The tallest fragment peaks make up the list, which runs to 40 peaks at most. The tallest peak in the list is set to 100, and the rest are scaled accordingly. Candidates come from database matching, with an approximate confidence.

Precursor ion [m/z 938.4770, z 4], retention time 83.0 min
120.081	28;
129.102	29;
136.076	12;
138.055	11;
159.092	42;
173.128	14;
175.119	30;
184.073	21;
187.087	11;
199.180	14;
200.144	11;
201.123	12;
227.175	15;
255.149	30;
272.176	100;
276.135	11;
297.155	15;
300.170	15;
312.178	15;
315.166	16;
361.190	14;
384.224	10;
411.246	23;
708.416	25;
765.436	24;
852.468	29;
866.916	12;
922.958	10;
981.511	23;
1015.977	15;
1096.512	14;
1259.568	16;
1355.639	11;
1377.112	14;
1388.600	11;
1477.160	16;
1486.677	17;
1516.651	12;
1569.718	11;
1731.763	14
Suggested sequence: WIGGSILASLSTFQQMWISKQEYDESGPSIVHR
Assignment confidence: 90%
Mods: none
Molecular formula: C169H256N44O51S
Calculated mass: 3749.8512 Da
Precursor error: +7.4 ppm
Matched intensity: 59%
Bonds covered: 9 of 32
Measured neutral mass: 3749.879 Da
Order not fixed by the main ion series: W1-I2, G3-W17, I18-D24, P28-I30
Peak annotations:
F immonium 120.081
Y immonium 136.076
W immonium 159.092
int(SI-CO) 173.128
y1 175.119
int(IL-CO) 199.180
int(SI) 201.123
int(IL) 227.175
a2 272.176
int(FQ) 276.135
b2 300.170
y2 312.178
int(IGGS) 315.166
y3 411.246
y6 708.416
y7 765.436
y8 852.468
y16++ 922.958
y9 981.511

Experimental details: Biological source: Homo sapiens. Recorded for this sample: clinical group: histologically normal; time: fetal; material: liver; extract: basic reversed-phase peptide fractionation; method: basic reversed-phase fractionation, LTQ Orbitrap Elite; fraction: 06. Method used for fragmentation: HCD.